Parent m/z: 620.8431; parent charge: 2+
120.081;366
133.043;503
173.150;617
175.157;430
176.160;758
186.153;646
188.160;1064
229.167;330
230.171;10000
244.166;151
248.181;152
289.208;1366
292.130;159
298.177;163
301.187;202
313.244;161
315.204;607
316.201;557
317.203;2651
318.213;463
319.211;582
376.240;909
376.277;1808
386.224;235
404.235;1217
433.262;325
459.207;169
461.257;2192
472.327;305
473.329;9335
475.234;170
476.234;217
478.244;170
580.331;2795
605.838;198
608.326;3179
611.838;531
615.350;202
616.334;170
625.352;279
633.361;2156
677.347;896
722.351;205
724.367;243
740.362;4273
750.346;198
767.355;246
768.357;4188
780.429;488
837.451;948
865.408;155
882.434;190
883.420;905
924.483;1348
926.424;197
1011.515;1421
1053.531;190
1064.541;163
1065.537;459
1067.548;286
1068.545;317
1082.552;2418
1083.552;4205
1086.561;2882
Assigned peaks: 376.277 y1, 473.329 y2, 633.361 y3, 780.429 y4, 837.451 y5, 924.483 y6, 317.203 b1, 404.235 b2, 461.257 b3, 608.326 b4, 768.357 b5, 865.408 b6, 615.350 y3-H2O, 616.334 y3-NH3, 386.224 b2-H2O, 750.346 b5-H2O, 289.208 a1, 376.240 a2, 433.262 a3, 580.331 a4, 740.362 a5, 611.838 precursor-H2O++, 292.130 int SGF, 120.081 imm(F), 133.043 imm(C(cam)), 230.171 cleaved tag
Leading candidate: (+229.16)-SSGFC(+57.02)PK(+229.16) (prob. 99%)
Theoretical neutral mass: 1239.6687 Da
Precursor error: +2.3 ppm
Organism: Mus musculus
Measured neutral mass: 1239.672 Da

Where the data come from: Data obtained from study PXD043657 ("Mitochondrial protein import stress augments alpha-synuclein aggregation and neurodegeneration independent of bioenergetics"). The sample was obtained from Mus musculus. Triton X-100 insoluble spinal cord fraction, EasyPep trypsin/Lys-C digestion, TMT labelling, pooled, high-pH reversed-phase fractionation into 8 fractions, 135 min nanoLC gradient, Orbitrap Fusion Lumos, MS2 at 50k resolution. The sample: material: spinal cord, Triton X-100 insoluble fraction; extract: 0.5% Triton X-100 insoluble fraction. Digest: trypsin. The mass spectrometer used for acquisition was Orbitrap Fusion Lumos.